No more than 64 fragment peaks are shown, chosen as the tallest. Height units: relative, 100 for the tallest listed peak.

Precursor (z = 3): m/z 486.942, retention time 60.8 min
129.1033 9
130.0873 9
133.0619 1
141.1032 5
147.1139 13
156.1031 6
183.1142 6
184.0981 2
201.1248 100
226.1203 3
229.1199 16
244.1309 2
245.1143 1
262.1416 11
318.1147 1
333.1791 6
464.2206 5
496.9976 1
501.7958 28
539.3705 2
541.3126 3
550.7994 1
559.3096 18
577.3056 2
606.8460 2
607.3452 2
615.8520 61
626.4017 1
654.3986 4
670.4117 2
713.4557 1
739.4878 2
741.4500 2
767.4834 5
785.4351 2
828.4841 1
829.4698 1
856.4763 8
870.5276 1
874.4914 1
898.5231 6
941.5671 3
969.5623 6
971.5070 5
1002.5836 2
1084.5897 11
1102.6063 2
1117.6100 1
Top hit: DILDGVRIIMADK
Confidence: firm
Other possibilities: -
Theoretical neutral mass: 1457.7912 Da
Intensity explained: 76%
Protein's organism: Homo sapiens
Fragment annotation: 147.11 y1, 262.14 y2, 333.18 y3, 464.22 y4, 577.31 y5, 1002.58 y9, 501.80 y9(2+), 1117.61 y10, 559.31 y10(2+), 615.85 y11(2+), 229.12 b2, 129.10 y1-18, 130.09 y1-17, 244.13 y2-18, 245.11 y2-17, 828.48 y7-18, 829.47 y7-17, 550.80 y10-17(2+), 606.85 y11-18(2+), 201.12 a2, 318.11 int MAD, 607.35 y11-18(2+)+i

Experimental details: The sample was prepared from Homo sapiens. Proteins were digested with trypsin. The experiment used HCD for fragmentation.